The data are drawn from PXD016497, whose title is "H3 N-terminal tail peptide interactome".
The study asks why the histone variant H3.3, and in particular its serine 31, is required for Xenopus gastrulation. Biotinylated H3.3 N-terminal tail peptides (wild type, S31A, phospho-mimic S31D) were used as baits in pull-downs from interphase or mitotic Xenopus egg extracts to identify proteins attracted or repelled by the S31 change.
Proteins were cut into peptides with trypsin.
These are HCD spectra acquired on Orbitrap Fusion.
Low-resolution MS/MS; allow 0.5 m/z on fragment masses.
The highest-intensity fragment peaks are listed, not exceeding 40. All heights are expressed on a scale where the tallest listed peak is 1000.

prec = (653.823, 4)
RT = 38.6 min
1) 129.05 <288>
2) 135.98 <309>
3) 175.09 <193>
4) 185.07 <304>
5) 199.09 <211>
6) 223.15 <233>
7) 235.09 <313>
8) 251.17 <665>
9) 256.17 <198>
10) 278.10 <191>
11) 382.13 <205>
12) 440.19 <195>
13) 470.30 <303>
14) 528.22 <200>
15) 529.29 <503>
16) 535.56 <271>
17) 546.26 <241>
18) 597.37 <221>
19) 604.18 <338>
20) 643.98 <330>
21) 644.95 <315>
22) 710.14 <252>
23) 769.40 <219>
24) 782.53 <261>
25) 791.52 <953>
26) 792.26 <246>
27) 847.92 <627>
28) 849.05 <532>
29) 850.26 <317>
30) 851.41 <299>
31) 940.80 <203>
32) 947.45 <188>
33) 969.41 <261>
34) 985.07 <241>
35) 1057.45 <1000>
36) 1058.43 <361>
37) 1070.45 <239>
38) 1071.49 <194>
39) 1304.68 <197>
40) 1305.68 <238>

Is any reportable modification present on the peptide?
No modification to report.

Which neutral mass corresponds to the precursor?
That works out to 2611.263 Da: (m/z − 1.00728) × 4.

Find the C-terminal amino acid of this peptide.
Arginine (R).

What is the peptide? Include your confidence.
QSNSEVSSVIYNPHTSLSIEHQR, secure, 99%

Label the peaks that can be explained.
135.98 Y immonium
175.09 y1
199.09 b2-NH3
440.19 y3
528.22 b5-H2O or y13 3+
535.56 y9 2+
546.26 b5
604.18 y10 2+
710.14 y12 2+
769.40 y6
782.53 y13-H2O 2+
791.52 y13 2+
847.92 y14 2+
940.80 y16 2+
969.41 y8
1070.45 y9
1071.49 y9 isotope
1304.68 y11